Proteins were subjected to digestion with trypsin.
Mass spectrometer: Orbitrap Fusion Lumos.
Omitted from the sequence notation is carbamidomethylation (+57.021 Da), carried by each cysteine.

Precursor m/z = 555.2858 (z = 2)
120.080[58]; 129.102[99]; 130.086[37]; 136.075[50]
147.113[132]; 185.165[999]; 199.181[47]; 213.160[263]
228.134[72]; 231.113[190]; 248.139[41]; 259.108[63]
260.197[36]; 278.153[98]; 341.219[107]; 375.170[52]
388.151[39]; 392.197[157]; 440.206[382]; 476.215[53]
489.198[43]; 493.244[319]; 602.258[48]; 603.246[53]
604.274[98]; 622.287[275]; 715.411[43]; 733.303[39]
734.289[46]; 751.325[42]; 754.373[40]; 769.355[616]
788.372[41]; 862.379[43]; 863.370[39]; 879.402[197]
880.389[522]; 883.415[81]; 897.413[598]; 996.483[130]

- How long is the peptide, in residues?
  It has 9 residues.

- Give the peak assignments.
  147.113 [y1 +K]; 278.153 [y2 +M]; 392.197 [y3 +N]; 493.244 [y4 +T]; 622.287 [y5 +E]; 769.355 [y6 +F]; 897.413 [y7 +Q]; 996.483 [y8 +V]; 213.160 [b2 +LV]; 341.219 [b3 +Q]; 129.102 [y1-18]; 130.086 [y1-17]; 375.170 [y3-17]; 476.215 [y4-17]; 604.274 [y5-18]; 879.402 [y7-18]; 880.389 [y7-17]; 440.206 [y7-18^2]; 185.165 [a2]; 228.134 [internal VQ]; 120.080 [imm(F)]

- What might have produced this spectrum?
  LVQFETNMK, probability 0.99

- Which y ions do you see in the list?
  y1, y2, y3, y4, y5, y6, y7 and y8.

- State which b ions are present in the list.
  b2 and b3.

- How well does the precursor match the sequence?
  By calculation the m/z is 555.2866, which means an error of -1.5 ppm.

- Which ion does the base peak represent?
  m/z 185.165 is labelled a2, which refers to the first 2 residues (LV), charge 1+, minus CO.